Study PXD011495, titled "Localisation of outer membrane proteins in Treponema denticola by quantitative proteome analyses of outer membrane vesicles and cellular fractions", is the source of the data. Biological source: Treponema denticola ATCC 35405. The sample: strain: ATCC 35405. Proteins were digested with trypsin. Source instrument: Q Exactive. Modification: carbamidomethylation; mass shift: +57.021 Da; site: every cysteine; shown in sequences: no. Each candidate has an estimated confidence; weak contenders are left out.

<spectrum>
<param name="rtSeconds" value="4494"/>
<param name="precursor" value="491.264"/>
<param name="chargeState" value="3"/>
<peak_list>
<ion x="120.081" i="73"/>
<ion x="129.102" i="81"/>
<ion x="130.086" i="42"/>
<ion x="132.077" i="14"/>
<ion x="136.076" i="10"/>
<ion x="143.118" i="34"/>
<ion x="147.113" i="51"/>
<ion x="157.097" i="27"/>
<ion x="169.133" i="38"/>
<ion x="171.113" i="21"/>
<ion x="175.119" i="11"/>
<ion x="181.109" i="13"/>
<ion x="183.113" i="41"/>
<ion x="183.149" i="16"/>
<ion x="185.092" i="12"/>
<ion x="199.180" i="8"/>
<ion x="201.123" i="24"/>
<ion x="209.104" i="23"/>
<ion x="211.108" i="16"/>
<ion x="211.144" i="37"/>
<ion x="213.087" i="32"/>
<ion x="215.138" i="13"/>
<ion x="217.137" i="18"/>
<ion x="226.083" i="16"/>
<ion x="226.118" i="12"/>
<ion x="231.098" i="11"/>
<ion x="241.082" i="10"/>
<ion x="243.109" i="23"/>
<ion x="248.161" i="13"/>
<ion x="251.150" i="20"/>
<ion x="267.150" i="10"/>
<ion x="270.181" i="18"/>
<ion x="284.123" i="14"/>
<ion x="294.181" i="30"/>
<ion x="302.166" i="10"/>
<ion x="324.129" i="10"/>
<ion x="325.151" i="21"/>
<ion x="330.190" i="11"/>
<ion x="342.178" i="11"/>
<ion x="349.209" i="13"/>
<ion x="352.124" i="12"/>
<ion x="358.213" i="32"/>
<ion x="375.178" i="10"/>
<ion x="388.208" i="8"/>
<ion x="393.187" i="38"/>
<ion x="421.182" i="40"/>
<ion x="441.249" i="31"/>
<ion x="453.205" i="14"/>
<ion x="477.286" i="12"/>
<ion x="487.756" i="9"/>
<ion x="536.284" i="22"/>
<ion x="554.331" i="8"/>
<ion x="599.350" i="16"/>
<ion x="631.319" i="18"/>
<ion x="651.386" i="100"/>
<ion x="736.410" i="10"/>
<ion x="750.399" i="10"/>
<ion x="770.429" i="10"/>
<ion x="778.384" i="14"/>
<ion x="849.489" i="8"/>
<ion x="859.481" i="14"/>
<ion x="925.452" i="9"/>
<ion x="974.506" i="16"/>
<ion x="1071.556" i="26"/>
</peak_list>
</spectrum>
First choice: VGLMPDAHPLFFK [99%]
Mods: none; Molecular formula: C71H106N16O16S; Calculated mass: 1470.7693 Da; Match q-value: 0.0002; Protein match: Coenzyme A disulfide reductase, putative (TDE_0153, Q73RD6); Protein positions: 365-377
Marked peaks: y1+ at 147.113 | y2+ at 294.181 | y3+ at 441.249 | y4+ at 554.331 | y5+ at 651.386 | y7+ at 859.481 | y8+ at 974.506 | y8++ at 487.756 | y9+ at 1071.556 | y9++ at 536.284 | b2+ at 157.097 | b3+ at 270.181 | y1-NH3+ at 130.086 | a2+ at 129.102 | int. PDA at 284.123 | int. DAH at 324.129 | int. PLF at 358.213 | int. PDAH at 421.182 | int. PDAHPL at 631.319 | Imm-F at 120.081